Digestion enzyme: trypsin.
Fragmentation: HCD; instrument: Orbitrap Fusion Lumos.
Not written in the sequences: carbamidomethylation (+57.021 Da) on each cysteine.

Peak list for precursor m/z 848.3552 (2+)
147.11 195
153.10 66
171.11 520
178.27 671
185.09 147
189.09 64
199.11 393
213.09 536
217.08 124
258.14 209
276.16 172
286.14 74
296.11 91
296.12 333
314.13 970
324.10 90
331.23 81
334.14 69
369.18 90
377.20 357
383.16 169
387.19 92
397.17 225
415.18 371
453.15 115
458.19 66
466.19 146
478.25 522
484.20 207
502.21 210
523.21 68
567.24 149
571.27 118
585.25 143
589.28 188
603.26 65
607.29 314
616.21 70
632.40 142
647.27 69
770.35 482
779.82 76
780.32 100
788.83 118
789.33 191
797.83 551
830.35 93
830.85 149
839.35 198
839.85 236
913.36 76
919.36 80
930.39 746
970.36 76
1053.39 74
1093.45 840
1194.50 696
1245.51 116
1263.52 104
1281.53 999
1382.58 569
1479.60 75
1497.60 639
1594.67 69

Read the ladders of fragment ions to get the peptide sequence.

Charge 2+ and m/z 848.3552 put the neutral mass of the precursor at 1694.696 Da.

y ladder, read from the C-terminal end, beginning with water plus a proton (19.018):
y1 147.11: +128.09 = K
y2 276.16: +129.05 = E
y3 377.20: +101.04 = T
y4 478.25: +101.05 = T
y5 607.29: +129.04 = E
y6 770.35: +163.06 = Y
y7 930.39: +160.04 = C(+57.02)
y8 1093.45: +163.06 = Y
y9 1194.50: +101.05 = T
y10 1281.53: +87.03 = S
y11 1382.58: +101.05 = T
y12 1497.60: +115.02 = D
y13 1594.67: +97.07 = P
The gap from the last y ion to the whole peptide (MH+) is 101.03, which corresponds to T

Take a proton (1.007) as the start and read the b series from the N-terminus:
b2 199.11: +198.10 = a gap (could be P + T, in either order)
b3 314.13: +115.02 = D
b4 415.18: +101.05 = T
b5 502.21: +87.03 = S
b6 603.26: +101.05 = T

Match = TPDTSTYCYETTEK, mass (calc.) = 1694.698 Da.

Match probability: 99%
Peak annotations: 1281.53 = y_10+ | 314.13 = b_3+ | 1093.45 = y_8+ | 930.39 = y_7+ | 1194.50 = y_9+ | 1497.60 = y_12+ | 1382.58 = y_11+ | 797.83 = y_13++ | 213.09 = internal PD | 478.25 = y_4+ | 171.11 = a_2+ | 770.35 = y_6+ | 199.11 = b_2+ | 415.18 = b_4+ | 377.20 = y_3+ | 296.12 = b_3-H2O+ | 607.29 = y_5+ | 839.85 = prec-NH3++ | 397.17 = b_4-H2O+ | 502.21 = b_5+ | 258.14 = y_2-H2O+ | 484.20 = b_5-H2O+ | 839.35 = prec-H2O++ | 147.11 = y_1+ | 789.33 = y_13-NH3++ | 589.28 = y_5-H2O+ | 276.16 = y_2+ | 185.09 = internal PD-CO | 585.25 = b_6-H2O+ | 217.08 = internal DT | 788.83 = y_13-H2O++ | 453.15 = internal CYE | 1263.52 = y_10-H2O+ | 387.19 = a_4+ | 296.11 = internal YC-CO | 324.10 = internal YC | 913.36 = y_7-NH3+ | 1479.60 = y_12-H2O+ | 286.14 = a_3+ | 616.21 = internal YCYE | 1594.67 = y_13+ | 603.26 = b_6+ | 189.09 = internal TS